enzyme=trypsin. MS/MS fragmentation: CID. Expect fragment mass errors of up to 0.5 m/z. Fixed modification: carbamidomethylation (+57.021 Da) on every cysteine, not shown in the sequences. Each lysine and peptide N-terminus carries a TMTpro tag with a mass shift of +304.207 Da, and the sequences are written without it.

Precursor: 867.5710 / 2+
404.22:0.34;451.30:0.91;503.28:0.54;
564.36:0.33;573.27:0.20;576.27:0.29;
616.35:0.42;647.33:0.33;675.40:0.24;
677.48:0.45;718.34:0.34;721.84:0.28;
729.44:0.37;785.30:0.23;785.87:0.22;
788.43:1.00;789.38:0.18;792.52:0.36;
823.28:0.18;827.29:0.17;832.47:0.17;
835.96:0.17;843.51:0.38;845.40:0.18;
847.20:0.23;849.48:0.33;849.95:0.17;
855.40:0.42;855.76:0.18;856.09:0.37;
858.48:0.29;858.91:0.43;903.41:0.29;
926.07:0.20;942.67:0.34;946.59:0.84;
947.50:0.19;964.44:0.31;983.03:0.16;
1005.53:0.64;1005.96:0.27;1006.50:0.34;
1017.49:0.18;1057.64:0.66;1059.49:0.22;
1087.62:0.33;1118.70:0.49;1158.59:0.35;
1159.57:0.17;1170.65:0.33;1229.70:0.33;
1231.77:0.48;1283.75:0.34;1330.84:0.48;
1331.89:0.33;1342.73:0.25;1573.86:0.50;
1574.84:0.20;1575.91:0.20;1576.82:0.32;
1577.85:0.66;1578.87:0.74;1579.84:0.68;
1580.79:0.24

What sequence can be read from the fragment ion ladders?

The 2+ precursor at m/z 867.5710 corresponds to a neutral mass of 1733.127 Da.

From the C-terminus, the y series, with water plus one proton (19.018) as its origin:
y1 451.30: +432.28 = K(+304.21)
y2 564.36: +113.06 = L/I
y3 677.48: +113.12 = L/I
y4 792.52: +115.04 = D
y6 1005.53: +213.01 = a gap, perhaps G + R, or N + V
y7 1118.70: +113.17 = L/I
y8 1231.77: +113.07 = L/I
y9 1330.84: +99.07 = V
Between the last y ion and the whole peptide (MH+): 403.29 = V with the terminal +304.21

Reading the b ions from the N-terminus, with a proton (1.007) as the start:
b1 404.22: +403.21 = V with the terminal +304.21
b2 503.28: +99.06 = V
b3 616.35: +113.07 = L/I
b4 729.44: +113.09 = L/I
b5 843.51: +114.07 = N
b6 942.67: +99.16 = V
b7 1057.64: +114.97 = D
b8 1170.65: +113.01 = L/I
b9 1283.75: +113.10 = L/I
Final b -> MH+ less water: 432.37 = K(+304.21)

So the match is VVILNVDLLK, and its mass works out to 1733.131 Da. Telling L from I takes more than these masses.

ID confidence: firm
Annotated peaks: y1+ = 451.30; b7+ = 1057.64; y6+ = 1005.53; b2+ = 503.28; y7+ = 1118.70; y8+ = 1231.77; y9+ = 1330.84; y3+ = 677.48; parent-H2O++ = 858.91; b3+ = 616.35; b5+ = 843.51; b4+ = 729.44; y4+ = 792.52; b1+ = 404.22; b9+ = 1283.75; b6+ = 942.67; y9+ isotope = 1331.89; b8+ = 1170.65; y2+ = 564.36